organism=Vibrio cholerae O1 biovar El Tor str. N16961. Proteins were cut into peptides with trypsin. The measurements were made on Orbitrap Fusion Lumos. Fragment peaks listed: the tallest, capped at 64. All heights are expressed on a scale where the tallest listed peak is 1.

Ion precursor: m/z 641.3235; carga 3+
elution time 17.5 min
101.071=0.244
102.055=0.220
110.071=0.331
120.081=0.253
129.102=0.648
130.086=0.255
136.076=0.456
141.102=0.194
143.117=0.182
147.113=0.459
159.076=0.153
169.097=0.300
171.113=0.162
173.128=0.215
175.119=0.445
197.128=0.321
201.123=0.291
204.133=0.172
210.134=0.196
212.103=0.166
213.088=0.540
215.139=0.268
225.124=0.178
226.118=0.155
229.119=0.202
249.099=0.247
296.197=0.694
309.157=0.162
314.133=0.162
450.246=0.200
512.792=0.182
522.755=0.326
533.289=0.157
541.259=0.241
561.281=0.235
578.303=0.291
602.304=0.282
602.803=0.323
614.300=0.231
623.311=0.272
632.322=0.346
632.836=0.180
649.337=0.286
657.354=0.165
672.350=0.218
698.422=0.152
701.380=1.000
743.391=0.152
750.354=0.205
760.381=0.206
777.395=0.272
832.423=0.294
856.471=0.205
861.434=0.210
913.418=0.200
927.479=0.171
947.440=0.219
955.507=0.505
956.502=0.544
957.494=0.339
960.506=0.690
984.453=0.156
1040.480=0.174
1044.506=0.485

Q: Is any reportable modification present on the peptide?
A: Modifications to report: none.

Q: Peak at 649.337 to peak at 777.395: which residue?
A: Observed difference: 128.058. Matching residue: glutamine (Q). Residue mass: 128.059.

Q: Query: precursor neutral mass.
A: 1920.949 Da; that is (m/z − 1.00728) times 3.

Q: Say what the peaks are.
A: 147.113 -> y1 +K, 533.289 -> y5, 701.380 -> y7 +PA, 832.423 -> y8 +M, 947.440 -> y9 +D, 1044.506 -> y10 +P, 522.755 -> y10^2, 450.246 -> b4, 578.303 -> b5 +Q, 649.337 -> b6 +A, 777.395 -> b7 +Q, 129.102 -> y1-H2O, 130.086 -> y1-NH3, 561.281 -> b5-NH3, 632.322 -> b6-NH3, 760.381 -> b7-NH3, 861.434 -> b8-NH3, 957.494 -> b9-H2O, 101.071 -> a1, 314.133 -> internal-TPD, 110.071 -> imm H

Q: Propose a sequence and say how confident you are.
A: QAHLQAQTPDMPASALDK
Estimated probability: 0.90
Alternatives: -

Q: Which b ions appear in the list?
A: b4, b5, b6 and b7.

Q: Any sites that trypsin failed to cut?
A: No site was missed.